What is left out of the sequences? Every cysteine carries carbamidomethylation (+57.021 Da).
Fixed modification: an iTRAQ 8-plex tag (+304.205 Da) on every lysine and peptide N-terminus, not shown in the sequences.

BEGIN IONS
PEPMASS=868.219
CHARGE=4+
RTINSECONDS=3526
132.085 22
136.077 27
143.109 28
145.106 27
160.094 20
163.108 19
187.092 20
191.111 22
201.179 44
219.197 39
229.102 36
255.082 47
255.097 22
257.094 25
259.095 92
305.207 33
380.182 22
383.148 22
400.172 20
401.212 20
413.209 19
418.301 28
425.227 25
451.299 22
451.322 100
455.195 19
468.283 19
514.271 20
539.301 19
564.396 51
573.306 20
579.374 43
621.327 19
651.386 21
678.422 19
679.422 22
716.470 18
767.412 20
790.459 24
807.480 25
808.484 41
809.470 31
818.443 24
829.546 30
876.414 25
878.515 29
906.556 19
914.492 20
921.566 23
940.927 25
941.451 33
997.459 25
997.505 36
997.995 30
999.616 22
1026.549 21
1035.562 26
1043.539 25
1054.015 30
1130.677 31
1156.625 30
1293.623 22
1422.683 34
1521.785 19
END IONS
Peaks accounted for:
y1	451.322
y2	564.396
y3	679.422
y4	808.484
y5	921.566
b1	468.283
b4	767.412
b5	914.492
b6	1043.539
b7	1156.625
b9	1422.683
b10	1521.785
b12++	876.414
b13++	940.927
b14++	997.505
b15++	1054.015
y4-H2O	790.459
immonium Y	136.077
Interpretation: YAPMFEIHEVDDELLPMLTLEDLK
Est. probability: 99%
Modified residues: only the fixed ones
Calculated monoisotopic mass: 3468.8022 Da
Intensity explained: 32%
Precursor neutral mass: 3468.847 Da
Residues whose order the peaks leave open: A2-M4, H8-E9, P16-T19

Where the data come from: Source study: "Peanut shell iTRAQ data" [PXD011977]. The sample is from Arachis hypogaea. Conditions of this sample: run type: fraction series; material: shell; extract: high-pH reversed-phase peptide fraction; itraq channels: mixed treatment conditions. Digestion: trypsin. These spectra were measured on TripleTOF 5600.